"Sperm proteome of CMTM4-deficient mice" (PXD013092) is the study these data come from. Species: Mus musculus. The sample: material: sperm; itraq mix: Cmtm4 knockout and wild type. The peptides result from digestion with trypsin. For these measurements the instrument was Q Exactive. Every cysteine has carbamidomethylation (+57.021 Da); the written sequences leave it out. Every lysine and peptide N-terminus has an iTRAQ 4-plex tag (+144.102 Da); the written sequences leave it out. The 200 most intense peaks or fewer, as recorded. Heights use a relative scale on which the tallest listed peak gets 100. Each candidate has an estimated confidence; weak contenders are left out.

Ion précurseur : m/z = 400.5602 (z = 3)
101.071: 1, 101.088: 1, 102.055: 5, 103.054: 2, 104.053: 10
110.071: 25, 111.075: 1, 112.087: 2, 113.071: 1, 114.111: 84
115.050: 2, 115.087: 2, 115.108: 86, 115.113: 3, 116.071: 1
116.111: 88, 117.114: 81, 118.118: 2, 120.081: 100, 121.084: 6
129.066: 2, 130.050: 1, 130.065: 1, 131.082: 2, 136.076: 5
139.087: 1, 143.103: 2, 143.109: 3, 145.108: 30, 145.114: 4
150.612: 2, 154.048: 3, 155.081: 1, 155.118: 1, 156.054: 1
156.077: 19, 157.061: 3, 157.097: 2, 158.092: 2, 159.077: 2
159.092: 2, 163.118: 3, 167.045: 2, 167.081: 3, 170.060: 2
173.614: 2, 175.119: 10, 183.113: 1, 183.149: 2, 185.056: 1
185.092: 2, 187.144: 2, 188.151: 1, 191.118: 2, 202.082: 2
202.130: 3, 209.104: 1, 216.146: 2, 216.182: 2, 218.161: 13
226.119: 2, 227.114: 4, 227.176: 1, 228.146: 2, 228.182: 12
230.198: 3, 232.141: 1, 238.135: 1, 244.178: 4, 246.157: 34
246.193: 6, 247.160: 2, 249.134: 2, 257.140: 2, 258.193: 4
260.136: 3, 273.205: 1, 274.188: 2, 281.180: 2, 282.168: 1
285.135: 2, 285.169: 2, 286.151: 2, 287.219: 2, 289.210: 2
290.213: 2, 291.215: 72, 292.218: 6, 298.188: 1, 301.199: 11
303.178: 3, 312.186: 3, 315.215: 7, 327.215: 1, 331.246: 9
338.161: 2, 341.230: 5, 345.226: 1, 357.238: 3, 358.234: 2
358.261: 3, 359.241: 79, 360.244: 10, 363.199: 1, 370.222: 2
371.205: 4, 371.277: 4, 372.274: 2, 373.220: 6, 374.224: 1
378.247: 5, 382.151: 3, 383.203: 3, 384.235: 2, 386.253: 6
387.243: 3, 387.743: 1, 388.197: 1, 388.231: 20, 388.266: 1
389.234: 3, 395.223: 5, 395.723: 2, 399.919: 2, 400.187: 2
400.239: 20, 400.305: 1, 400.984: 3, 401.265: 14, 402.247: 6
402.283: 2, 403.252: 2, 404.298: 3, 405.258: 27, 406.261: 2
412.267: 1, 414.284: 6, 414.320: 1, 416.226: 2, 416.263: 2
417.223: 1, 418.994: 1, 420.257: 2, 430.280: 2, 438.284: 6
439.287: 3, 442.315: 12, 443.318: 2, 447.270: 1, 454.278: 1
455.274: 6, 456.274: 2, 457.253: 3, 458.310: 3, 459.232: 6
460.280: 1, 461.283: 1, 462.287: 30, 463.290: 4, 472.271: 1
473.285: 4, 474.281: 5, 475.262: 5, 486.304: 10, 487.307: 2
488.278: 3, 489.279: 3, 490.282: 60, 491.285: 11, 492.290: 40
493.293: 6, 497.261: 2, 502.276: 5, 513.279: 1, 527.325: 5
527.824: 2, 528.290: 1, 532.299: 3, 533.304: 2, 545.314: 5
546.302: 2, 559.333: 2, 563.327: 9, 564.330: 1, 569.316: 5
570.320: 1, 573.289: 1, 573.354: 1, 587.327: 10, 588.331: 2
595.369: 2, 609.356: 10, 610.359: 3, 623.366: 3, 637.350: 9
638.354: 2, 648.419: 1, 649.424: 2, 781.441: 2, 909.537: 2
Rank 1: TLMFASNK - 99%
Modifications: only the fixed ones | Mass error: -3.0 ppm | Intensity explained: 66% | Bonds covered: 7 of 7 | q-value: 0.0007 | Taxon: Mus musculus | Neutral mass: 1198.659 Da | Residues the ladder does not order: none
Peaks accounted for: 291.215 y1, 405.258 y2, 492.290 y3, 563.327 y4, 282.168 y4++, 246.157 b1, 359.241 b2, 490.282 b3, 637.350 b4, 273.205 y1-H2O, 274.188 y1-NH3, 388.231 y2-NH3, 474.281 y3-H2O, 475.262 y3-NH3, 238.135 y3-NH3++, 545.314 y4-H2O, 546.302 y4-NH3, 341.230 b2-H2O, 472.271 b3-H2O, 218.161 a1, 331.246 a2, 462.287 a3, 609.356 a4, 131.082 int AS-CO, 159.077 int AS, 202.082 int SN, 104.053 immonium M, 120.081 immonium F, 145.108 intact tag, 114.111 tag reporter, 115.108 tag reporter, 115.113 tag reporter, 116.111 tag reporter, 117.114 tag reporter, 118.118 tag reporter isotope, 121.084 immonium F isotope, 247.160 b1 isotope, 292.218 y1 isotope, 360.244 b2 isotope, 389.234 y2-NH3 isotope, 406.261 y2 isotope, 463.290 a3 isotope, 491.285 b3 isotope, 493.293 y3 isotope, 564.330 y4 isotope, 610.359 a4 isotope, 638.354 b4 isotope